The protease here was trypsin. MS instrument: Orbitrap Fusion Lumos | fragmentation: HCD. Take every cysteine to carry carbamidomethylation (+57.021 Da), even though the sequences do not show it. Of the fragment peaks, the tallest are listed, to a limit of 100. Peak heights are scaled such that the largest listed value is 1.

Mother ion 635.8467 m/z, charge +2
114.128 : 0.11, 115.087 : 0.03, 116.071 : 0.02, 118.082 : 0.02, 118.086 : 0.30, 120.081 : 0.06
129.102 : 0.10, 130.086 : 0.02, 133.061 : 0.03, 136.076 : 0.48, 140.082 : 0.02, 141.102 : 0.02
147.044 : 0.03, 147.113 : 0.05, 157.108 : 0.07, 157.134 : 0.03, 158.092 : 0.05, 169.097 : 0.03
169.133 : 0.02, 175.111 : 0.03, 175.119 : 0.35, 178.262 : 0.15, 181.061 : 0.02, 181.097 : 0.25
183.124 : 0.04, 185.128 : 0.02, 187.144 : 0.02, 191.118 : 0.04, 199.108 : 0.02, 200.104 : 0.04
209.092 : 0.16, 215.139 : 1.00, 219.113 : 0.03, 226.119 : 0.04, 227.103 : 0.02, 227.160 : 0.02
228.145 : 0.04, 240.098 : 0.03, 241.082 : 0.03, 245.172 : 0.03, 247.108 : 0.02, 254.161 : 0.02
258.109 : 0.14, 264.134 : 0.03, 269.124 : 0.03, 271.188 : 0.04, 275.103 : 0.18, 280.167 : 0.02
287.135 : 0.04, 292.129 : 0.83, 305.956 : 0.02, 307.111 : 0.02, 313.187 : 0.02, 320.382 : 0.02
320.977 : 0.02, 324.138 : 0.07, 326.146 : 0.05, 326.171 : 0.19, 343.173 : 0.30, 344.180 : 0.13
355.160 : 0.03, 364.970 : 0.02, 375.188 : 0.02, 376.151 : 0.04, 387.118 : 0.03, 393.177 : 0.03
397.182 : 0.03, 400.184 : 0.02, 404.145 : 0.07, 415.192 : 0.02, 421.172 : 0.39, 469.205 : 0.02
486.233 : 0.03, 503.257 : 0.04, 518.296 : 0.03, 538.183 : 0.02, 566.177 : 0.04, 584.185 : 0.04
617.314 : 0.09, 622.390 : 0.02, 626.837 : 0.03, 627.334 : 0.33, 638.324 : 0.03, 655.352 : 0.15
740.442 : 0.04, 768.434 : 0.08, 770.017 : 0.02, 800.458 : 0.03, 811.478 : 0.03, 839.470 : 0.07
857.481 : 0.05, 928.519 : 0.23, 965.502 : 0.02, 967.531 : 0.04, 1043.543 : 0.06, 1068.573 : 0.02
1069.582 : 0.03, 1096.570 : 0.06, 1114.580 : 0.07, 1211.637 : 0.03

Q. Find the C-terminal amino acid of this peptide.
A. R, arginine.

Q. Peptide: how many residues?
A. Length: 12 residues.

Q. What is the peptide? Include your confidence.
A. RADAGAIIAQER
ID confidence: 0.99
Other contenders: nothing close

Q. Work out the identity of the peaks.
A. y1-18 = 157.108, y1-17 = 158.092, y1 = 175.119, int. AGA = 200.104, b2 = 228.145, int. ADA = 258.109, y2-17 = 287.135, int. IAQ = 313.187, b3-17 = 326.146, b3 = 343.173, b4-17 = 397.182, y3-17 = 415.192, y4-17 = 486.233, y4 = 503.257, parent-18^2 = 626.837, parent-17^2 = 627.334, b7-17 = 638.324, b7 = 655.352, a8 = 740.442, b8 = 768.434, y7 = 800.458, a9 = 811.478, b9 = 839.470, y8 = 857.481, y9 = 928.519, b10 = 967.531, y10 = 1043.543, a11 = 1068.573, a11 M+1 = 1069.582, b11 = 1096.570, y11 = 1114.580

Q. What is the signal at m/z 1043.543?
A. You are looking at y10 at m/z 1043.543, which corresponds to the last 10 residues (DAGAIIAQER), charge 1+.

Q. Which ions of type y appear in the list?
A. y1, y4, y7, y8, y9, y10 and y11.